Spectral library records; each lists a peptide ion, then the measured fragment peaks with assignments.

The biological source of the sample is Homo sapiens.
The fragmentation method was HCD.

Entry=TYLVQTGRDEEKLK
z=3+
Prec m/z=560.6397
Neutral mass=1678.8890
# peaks
129.102 : 0.206 = y1-H2O / 130.086 : 0.070 = y1-NH3 / 136.076 : 0.167 = imm(Y)
147.113 : 0.122 = y1 / 175.119 : 0.036 / 185.165 : 0.134 = int. LV-CO
192.102 : 0.051 / 193.098 : 0.044 / 213.160 : 0.041 = int. LV
228.134 : 0.033 = int. VQ / 237.124 : 1.000 = a2 / 249.160 : 0.051 = int. YL-CO
260.197 : 0.125 = y2 / 265.119 : 0.244 = b2 / 277.155 : 0.031 = int. YL
284.197 : 0.036 / 378.203 : 0.040 = b3 / 388.292 : 0.039 = y3
470.247 : 0.032 / 474.765 : 0.033 / 501.278 : 0.058
538.293 : 0.029 = y9++ / 578.802 : 0.058 / 593.810 : 0.045 = y10-NH3++
602.321 : 0.105 = y10++ / 626.339 : 0.034 / 635.344 : 0.082
638.338 : 0.036 / 651.855 : 0.187 = y11++ / 699.890 : 0.035 = y12-NH3++
708.397 : 0.285 = y12++ / 737.406 : 0.034 / 789.934 : 0.031 = y13++
816.393 : 0.046 / 944.445 : 0.059 / 1028.502 : 0.049
1043.513 : 0.050 / 1045.526 : 0.030 / 1075.576 : 0.035 = y9
1156.597 : 0.091
Reliability: 99%

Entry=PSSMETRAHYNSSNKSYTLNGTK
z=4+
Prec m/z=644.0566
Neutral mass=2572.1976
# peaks
129.103 : 0.695 = y1-H2O / 130.087 : 0.159 = y1-NH3 / 136.076 : 0.346 = imm(Y)
147.113 : 0.276 = y1 / 157.097 : 0.566 = a2 / 167.082 : 0.179 = b2-H2O
180.113 : 0.184 / 185.092 : 0.302 = b2 / 223.108 : 0.229
226.119 : 0.259 / 253.140 : 0.187 / 254.114 : 0.196 = b3-H2O
305.181 : 0.280 = y3 / 402.198 : 0.168 = y4-NH3 / 419.225 : 0.431 = y4
446.047 : 0.155 / 499.229 : 0.195 = b9++ / 532.311 : 0.282 = y5
580.762 : 0.211 = b10++ / 589.257 : 0.211 / 633.358 : 0.727 = y6
638.281 : 0.151 / 681.327 : 0.235 / 681.674 : 0.169
745.327 : 0.166 / 763.344 : 0.211 / 772.838 : 0.172 = b14-H2O++
789.365 : 0.187 = b7 / 791.707 : 0.180 / 796.423 : 0.666 = y7
797.042 : 0.283 = y21+++ / 797.392 : 0.473 / 797.713 : 0.185
798.385 : 0.238 / 813.365 : 0.211 / 820.054 : 0.225
826.059 : 0.463 = y22+++ / 883.452 : 1.000 = y8 / 900.401 : 0.263
997.456 : 0.175 = b9
Reliability: 99%

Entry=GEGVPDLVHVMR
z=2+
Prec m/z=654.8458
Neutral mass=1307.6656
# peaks
110.073 : 0.035 = imm(H) / 120.082 : 0.078 / 129.103 : 0.184
136.077 : 0.021 / 141.067 : 0.021 / 159.078 : 0.049 = a2
175.121 : 0.051 = y1 / 187.073 : 0.145 = b2 / 213.089 : 0.074 = int. PD
217.135 : 0.026 / 241.120 : 0.021 / 244.095 : 0.315 = b3
284.012 : 0.027 / 297.158 : 0.092 / 298.142 : 0.024
306.153 : 0.036 / 315.169 : 0.260 = a4 / 326.174 : 0.054 = int. PDL
343.164 : 0.066 = b4 / 377.726 : 0.021 = y6++ / 405.230 : 0.045 = y3
473.915 : 0.024 / 474.249 : 0.020 / 483.767 : 0.417 = y8++
542.292 : 0.158 = y4 / 562.304 : 0.030 = int. PDLVH / 641.360 : 0.082 = y5
642.372 : 0.031 / 661.368 : 0.023 = int. PDLVHV / 674.329 : 0.030
687.292 : 0.044 / 754.446 : 0.157 = y6 / 800.378 : 0.047
869.474 : 0.070 = y7 / 918.463 : 0.027 / 929.424 : 0.065
949.506 : 0.032 = y8-NH3 / 966.527 : 1.000 = y8 / 1042.513 : 0.023
1122.624 : 0.030 = y10
Reliability: 99%

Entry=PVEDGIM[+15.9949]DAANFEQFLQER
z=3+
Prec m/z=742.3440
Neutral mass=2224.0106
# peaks
101.072 : 0.076 = imm(Q) / 120.081 : 1.000 = imm(F) / 158.092 : 0.102 = y1-NH3
169.134 : 0.349 = a2 / 171.149 : 0.110 / 175.119 : 0.399 = y1
186.088 : 0.085 = int. AN / 197.129 : 0.233 = b2 / 234.123 : 0.125 = int. NF-CO
240.097 : 0.093 / 249.124 : 0.104 = int. FE-CO / 262.117 : 0.081 = int. NF
263.070 : 0.287 = int. M[+15.9949]D / 277.118 : 0.110 = int. FE / 304.162 : 0.176 = y2
326.171 : 0.147 = b3 / 379.675 : 0.185 / 380.172 : 0.081
397.179 : 0.108 / 401.715 : 0.072 = y6-H2O++ / 405.184 : 0.114
415.192 : 0.109 = y3-NH3 / 432.221 : 0.425 = y3 / 437.189 : 0.161
441.200 : 0.267 = b4 / 498.223 : 0.190 = b5 / 545.305 : 0.443 = y4
583.311 : 0.213 = a6 / 611.303 : 0.396 = b6 / 692.371 : 0.572 = y5
758.339 : 0.088 = b7 / 802.422 : 0.082 = y6-H2O / 803.402 : 0.258 = y6-NH3
820.432 : 0.625 = y6 / 873.364 : 0.369 = b8 / 932.455 : 0.117 = y7-NH3
944.396 : 0.082 = b9 / 949.476 : 0.578 = y7 / 1096.546 : 0.227 = y8
1210.582 : 0.180 = y9
Reliability: 99%